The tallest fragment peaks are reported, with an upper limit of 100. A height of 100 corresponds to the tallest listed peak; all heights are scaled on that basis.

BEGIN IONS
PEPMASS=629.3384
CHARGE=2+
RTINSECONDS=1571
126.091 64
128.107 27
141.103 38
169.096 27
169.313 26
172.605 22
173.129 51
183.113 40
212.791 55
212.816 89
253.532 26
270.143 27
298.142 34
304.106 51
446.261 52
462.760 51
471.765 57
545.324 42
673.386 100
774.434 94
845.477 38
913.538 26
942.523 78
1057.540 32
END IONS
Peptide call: VTDPATGAVK[Acetyl]EK (confidence 95%)
Modifications: acetylation on K10
Error: +0.8 ppm
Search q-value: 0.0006
Source protein: Very long-chain specific acyl-CoA dehydrogenase, mitochondrial (ACADVL, P49748)
Organism: Homo sapiens
Observed mass: 1256.662 Da
Peak identities: 446.261 is y3 +K[Acetyl]EK, 545.324 is y4 +V, 673.386 is y6 +GA, 774.434 is y7 +T, 845.477 is y8 +A, 942.523 is y9 +P, 471.765 is y9^2, 1057.540 is y10 +D, 462.760 is y9-18^2, 183.113 is b2-18, 298.142 is b3-18, 173.129 is a2, 141.103 is int(PA-28), 169.096 is int(PA), 270.143 is int(PAT), 126.091 is immonium K(ac)-17

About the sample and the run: The sample under study is from Homo sapiens. Sample details: strain: SGBS; material: differentiating adipocytes (cells); treatment: adipogenic differentiation; extract: acetyl-lysine immunoaffinity enriched peptides. Protease: trypsin. Measurements were performed with Q Exactive HF as the instrument.